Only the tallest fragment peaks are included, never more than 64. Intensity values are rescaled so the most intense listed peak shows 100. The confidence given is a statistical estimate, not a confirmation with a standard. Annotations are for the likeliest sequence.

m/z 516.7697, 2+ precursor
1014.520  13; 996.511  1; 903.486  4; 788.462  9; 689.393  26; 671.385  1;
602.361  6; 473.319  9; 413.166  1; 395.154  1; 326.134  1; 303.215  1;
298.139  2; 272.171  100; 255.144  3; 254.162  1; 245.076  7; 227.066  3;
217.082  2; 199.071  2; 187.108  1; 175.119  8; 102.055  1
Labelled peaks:
175.119 → y1 +R
303.215 → y2 +K
473.319 → y4 +GL
602.361 → y5 +E
689.393 → y6 +S
788.462 → y7 +V
903.486 → y8 +D
245.076 → b2 +ED
671.385 → y6-H2O
227.066 → b2-H2O
326.134 → b3-H2O
413.166 → b4-H2O
102.055 → a1
217.082 → a2
Proposed sequence: EDVSEGLKR (very high, 99%)
Molecular formula: C42H73N13O17
Theoretical neutral mass: 1031.5247 Da
Precursor error: +0.1 ppm
Share of listed intensity explained: 39%
Cleavages seen: 7 of 8
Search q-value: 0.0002
Order not shown by the fragments: G6-L7

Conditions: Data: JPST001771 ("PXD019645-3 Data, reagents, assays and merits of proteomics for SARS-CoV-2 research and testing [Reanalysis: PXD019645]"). Proteolytic enzyme: trypsin. These spectra were measured on Orbitrap Fusion Lumos.